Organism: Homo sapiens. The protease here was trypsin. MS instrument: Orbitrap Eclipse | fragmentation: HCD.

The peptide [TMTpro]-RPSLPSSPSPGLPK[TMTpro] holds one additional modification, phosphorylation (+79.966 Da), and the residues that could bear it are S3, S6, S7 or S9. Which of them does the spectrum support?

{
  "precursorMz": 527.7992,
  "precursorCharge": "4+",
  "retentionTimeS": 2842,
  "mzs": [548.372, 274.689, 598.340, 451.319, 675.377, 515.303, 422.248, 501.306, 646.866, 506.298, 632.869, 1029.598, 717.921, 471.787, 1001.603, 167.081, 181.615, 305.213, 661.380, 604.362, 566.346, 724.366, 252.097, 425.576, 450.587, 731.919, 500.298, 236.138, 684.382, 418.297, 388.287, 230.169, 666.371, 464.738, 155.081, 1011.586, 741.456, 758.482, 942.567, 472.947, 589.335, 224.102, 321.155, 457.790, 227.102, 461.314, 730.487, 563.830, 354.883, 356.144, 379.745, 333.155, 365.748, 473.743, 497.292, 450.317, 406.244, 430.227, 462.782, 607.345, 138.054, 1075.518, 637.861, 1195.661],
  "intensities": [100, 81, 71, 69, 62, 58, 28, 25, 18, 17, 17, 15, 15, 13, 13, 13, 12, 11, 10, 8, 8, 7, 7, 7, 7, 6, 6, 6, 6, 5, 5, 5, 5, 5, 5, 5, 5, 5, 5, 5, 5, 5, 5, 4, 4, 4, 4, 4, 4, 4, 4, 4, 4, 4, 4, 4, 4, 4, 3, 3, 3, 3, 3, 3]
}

The modified residue is S9: [TMTpro]-RPSLPSSPS[Phospho]PGLPK[TMTpro]. A fit to b7(2+) at 515.303, b8(2+) at 563.830 and b7 at 1029.598 is obtained with S9 and not with S7. Ion evidence (b6(2+) at 471.787, b7(2+) at 515.303 and b7 at 1029.598) fits S9, not S6. Agreement with b6(2+) at 471.787, b7(2+) at 515.303 and b7 at 1029.598 is found for S9 but not for S3.

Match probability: 99%
Fragment matches: 155.08 -> internal PG; 274.69 -> y2(2+); 305.21 -> intact tag; 379.75 -> b4(2+); 451.32 -> y1; 461.31 -> b1; 462.78 -> b6-H2O(2+); 471.79 -> b6(2+); 506.30 -> b7-H2O(2+); 515.30 -> b7(2+); 548.37 -> y2; 563.83 -> b8(2+); 598.34 -> b9-H3PO4(2+); 646.87 -> b10-H3PO4(2+); 675.38 -> b11-H3PO4(2+); 724.37 -> b11(2+); 730.49 -> a4; 731.92 -> b12-H3PO4(2+); 741.46 -> b4-NH3; 758.48 -> b4; 942.57 -> b6; 1001.60 -> a7; 1011.59 -> b7-H2O; 1029.60 -> b7